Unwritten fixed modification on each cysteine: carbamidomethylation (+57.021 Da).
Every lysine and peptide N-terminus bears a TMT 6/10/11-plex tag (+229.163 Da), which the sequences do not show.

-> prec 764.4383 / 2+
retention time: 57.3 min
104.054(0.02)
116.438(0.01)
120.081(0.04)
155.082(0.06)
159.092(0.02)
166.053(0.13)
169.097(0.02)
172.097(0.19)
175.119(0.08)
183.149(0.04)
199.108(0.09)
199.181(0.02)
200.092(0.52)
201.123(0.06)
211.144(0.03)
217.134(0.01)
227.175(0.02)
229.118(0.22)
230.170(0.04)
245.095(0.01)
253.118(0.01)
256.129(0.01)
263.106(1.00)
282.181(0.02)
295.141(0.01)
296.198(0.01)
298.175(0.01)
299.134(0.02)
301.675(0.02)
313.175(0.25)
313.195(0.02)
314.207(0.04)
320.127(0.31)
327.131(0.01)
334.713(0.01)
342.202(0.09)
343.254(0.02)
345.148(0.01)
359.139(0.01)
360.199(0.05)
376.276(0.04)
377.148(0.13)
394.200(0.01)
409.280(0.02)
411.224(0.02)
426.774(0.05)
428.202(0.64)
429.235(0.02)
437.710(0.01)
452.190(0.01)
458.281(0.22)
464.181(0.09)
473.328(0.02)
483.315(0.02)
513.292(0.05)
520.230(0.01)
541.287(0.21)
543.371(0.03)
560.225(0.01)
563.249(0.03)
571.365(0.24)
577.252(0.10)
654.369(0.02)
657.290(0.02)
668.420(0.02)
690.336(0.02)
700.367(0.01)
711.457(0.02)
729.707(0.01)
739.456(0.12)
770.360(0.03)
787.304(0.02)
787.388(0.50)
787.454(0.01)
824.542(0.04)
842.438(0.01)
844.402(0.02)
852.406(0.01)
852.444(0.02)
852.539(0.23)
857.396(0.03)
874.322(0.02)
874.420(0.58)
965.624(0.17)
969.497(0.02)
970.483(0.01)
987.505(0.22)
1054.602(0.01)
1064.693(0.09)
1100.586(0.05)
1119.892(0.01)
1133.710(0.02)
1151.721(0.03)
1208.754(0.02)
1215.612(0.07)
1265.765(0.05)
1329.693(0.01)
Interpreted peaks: {"Imm-M": 104.054, "y1": 166.053, "y2-CH4SO": 199.108, "intact tag": 230.170, "y2-H2O": 245.095, "y3-CH4SO": 256.129, "y2": 263.106, "int(IPA)": 282.181, "int(SGGP)": 299.134, "y3": 320.127, "b1": 343.254, "y4-H2O": 359.139, "y4": 377.148, "b2": 458.281, "y5": 464.181, "a3": 543.371, "y6": 563.249, "b3": 571.365, "b4": 668.420, "a5": 711.457, "b5": 739.456, "a6": 824.542, "y9-H2O": 842.438, "b6": 852.539, "b7": 965.624, "b8": 1064.693, "b9-H2O": 1133.710, "b9": 1151.721, "b10": 1208.754, "b11": 1265.765}
Top candidate: LDIPAILVSGGPM[+15.9949]
Confidence in the match: almost certain, 99%
Formula: C66[13C]4H119N14[15N]O20S
Calculated monoisotopic mass: 1526.8581 Da
Bonds covered: 12 of 12
Species: Oceanidesulfovibrio marinus
Measured neutral mass: 1526.862 Da
Termini: one end was not made by the enzyme
Residues whose order the peaks leave open: none

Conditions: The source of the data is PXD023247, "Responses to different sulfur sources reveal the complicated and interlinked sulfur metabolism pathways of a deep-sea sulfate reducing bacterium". The sample under study is from Oceanidesulfovibrio marinus. Sample conditions: run type: fraction series; strain: CS1; material: cells. The peptides result from digestion with trypsin. Run on Q Exactive Plus, fragmented with HCD.